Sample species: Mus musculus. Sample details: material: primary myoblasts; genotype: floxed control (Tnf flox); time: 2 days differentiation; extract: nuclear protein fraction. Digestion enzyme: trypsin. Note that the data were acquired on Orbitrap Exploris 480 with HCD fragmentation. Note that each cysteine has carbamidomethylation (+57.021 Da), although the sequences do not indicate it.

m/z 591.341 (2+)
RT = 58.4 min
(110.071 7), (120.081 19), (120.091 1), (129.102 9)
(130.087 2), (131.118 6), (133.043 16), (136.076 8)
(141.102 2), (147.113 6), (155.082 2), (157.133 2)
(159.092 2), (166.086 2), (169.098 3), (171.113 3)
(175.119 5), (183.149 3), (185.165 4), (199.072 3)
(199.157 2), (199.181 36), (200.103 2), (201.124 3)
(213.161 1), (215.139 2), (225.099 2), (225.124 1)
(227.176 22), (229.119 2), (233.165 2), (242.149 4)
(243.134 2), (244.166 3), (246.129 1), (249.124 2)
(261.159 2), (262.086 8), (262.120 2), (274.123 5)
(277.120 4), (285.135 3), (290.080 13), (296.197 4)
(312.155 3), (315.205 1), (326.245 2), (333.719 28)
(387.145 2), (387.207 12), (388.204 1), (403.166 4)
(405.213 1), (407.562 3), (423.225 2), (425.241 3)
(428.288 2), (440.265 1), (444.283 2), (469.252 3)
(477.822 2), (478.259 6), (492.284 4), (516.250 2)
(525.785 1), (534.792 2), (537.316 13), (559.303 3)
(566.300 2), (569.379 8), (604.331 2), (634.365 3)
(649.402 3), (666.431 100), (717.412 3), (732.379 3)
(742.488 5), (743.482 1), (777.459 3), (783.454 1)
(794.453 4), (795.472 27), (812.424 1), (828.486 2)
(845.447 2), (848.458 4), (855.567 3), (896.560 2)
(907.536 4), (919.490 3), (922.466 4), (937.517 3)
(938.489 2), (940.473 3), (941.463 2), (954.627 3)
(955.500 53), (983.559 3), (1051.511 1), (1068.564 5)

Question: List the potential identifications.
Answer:
* ILCEPPLALR, confident, 99%

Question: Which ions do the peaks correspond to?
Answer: immonium C(cam) = 133.04; y1 = 175.12; a2 = 199.18; b2 = 227.18; int LC-CO = 246.13; int CE-CO = 262.09; int LC = 274.12; int CE = 290.08; y6 2+ = 333.72; b3 = 387.21; int LCE = 403.17; y8-H2O 2+ = 469.25; y8 2+ = 478.26; b4 = 516.25; y9 2+ = 534.79; y5 = 569.38; y6-NH3 = 649.40; y6 = 666.43; y7-H2O = 777.46; y7 = 795.47; y8 = 955.50

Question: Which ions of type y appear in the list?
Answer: y1, y5, y6, y7, y8 and y9.